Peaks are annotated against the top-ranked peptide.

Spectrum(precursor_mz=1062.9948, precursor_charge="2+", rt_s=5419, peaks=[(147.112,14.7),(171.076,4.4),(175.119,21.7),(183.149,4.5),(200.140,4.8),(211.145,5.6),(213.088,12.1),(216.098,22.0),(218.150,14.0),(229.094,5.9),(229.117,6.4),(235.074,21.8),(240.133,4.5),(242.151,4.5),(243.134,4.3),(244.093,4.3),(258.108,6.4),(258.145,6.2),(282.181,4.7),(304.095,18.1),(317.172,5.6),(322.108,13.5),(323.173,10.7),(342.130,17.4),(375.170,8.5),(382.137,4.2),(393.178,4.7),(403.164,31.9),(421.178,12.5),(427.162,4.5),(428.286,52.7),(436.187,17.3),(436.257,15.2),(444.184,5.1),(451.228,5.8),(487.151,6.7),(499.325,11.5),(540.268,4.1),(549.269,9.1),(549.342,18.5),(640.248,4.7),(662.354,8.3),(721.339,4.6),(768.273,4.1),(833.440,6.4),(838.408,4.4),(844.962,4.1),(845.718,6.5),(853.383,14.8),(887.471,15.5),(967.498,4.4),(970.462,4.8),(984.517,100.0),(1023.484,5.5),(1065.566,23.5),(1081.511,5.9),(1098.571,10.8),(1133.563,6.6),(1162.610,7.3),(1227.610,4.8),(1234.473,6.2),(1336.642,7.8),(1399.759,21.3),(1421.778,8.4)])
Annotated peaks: 984.52 [y8], 403.16 [IC[+57.0215]E internal], 216.10 [b2], 549.34 [PPQII internal], 342.13 [PDE internal], 436.19 [y3], 887.47 [y7], 436.26 [PPQI internal], 147.11 [y1], 1098.57 [y9], 323.17 [PPQ internal], 549.27 [y4], 662.35 [y5], 258.15 [y2-18], 444.18 [b4], 1227.61 [y10], 427.16 [b4-17], 967.50 [y8-17], 768.27 [b7-17]
Assignment: TNNNPDEIENPPQIIC[+57.0215]EK
Probability: 0.99
Mods: carbamidomethylation on C16 | Elemental formula: C88H141N25O34S | Mass error: -2.0 ppm | Intensity explained: 43% | Bond coverage: 10 of 17 | Source protein: Ig-like domain-containing protein (A0A5K4F4X5) | Organism: Schistosoma mansoni | Neutral mass: 2123.975 Da | Residues whose order the peaks leave open: T1-N2, P5-I8, P12-Q13, C16-E17

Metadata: The sample under study is from Schistosoma mansoni. Sample conditions: material: male head; time: adult, 45 days after mouse infection; sex: male. Protein digestion was performed with trypsin.